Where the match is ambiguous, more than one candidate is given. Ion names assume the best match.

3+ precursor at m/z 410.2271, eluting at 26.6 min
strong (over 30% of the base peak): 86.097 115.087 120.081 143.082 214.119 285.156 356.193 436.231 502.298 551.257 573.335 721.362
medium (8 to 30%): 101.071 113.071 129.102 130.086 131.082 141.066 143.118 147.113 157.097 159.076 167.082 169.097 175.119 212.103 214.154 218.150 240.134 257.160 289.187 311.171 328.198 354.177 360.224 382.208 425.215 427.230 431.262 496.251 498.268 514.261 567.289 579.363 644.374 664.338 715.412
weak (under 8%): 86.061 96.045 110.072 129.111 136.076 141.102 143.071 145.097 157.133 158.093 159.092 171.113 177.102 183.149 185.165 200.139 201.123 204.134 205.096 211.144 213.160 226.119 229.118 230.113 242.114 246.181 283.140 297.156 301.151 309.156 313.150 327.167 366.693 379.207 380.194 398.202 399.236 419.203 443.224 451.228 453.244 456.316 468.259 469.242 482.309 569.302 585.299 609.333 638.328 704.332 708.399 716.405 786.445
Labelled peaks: 147.113 [y1 +K]; 573.335 [y5]; 644.374 [y6 +A]; 715.412 [y7 +A]; 786.445 [y8 +A]; 157.097 [b1 +(+57.02)-V]; 443.224 [b4 +ATN]; 514.261 [b5 +A]; 585.299 [b6 +A]; 130.086 [y1-17]; 311.171 [b3-18]; 425.215 [b4-18]; 496.251 [b5-18]; 567.289 [b6-18]; 638.328 [b7-18]; 129.102 [a1]; 200.139 [a2]; 214.119 [internal-AAA]; 427.230 [internal-QNAI]; 86.097 [imm. L/I]; 101.071 [imm. Q]
Best hit: (+57.02)-VATNAAAQNAIK
Conf.: low, 55%
Other candidates: (+57.02)-VATNAAAQNIAK (very low, 15%); something unlisted (very low, 30%)
Observed mass: 1227.659 Da

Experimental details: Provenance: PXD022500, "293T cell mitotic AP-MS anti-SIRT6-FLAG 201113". Material from Homo sapiens was analysed. Experimental condition: strain: HEK293T; material: cells; treatment: paclitaxel (mitotic arrest); time: mitosis; medium: DMEM with 10% fetal bovine serum; extract: anti-FLAG immunoprecipitation, in-gel digest. Enzyme used for proteolysis: trypsin. Note that the data were acquired on Q Exactive HF with HCD fragmentation.